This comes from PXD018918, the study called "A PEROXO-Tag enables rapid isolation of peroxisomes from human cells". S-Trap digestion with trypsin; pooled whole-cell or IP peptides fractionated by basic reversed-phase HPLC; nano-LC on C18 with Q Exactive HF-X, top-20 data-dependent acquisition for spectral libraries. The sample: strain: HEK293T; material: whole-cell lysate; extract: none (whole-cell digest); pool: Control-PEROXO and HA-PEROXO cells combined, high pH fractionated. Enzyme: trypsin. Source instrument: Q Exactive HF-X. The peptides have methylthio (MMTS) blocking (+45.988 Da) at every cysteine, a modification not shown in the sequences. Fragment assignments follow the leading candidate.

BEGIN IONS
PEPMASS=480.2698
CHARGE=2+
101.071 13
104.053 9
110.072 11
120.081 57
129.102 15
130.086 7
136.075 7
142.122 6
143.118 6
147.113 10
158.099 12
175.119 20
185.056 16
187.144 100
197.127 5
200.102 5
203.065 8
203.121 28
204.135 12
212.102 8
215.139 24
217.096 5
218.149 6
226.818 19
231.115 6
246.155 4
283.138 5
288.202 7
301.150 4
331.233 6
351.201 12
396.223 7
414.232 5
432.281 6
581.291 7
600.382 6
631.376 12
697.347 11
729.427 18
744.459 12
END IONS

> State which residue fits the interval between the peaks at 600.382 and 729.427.
Subtraction gives 129.045, which matches the residue mass of glutamate (E) (129.043).

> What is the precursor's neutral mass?
Multiplying (m/z − 1.00728) by 2 gives a neutral mass of 958.525 Da.

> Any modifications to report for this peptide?
Nope.

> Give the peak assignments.
immonium Q 101.071, immonium M 104.053, y(1) 175.119, a(2) 203.121, b(2) 231.115, y(2) 246.155, y(5) 600.382, b(6)-NH3 697.347, y(6) 729.427

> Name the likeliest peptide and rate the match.
MVEQLLAR
Match confidence: confident, 98%

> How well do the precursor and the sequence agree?
Error in ppm: -2.0 (calculated m/z 480.2708).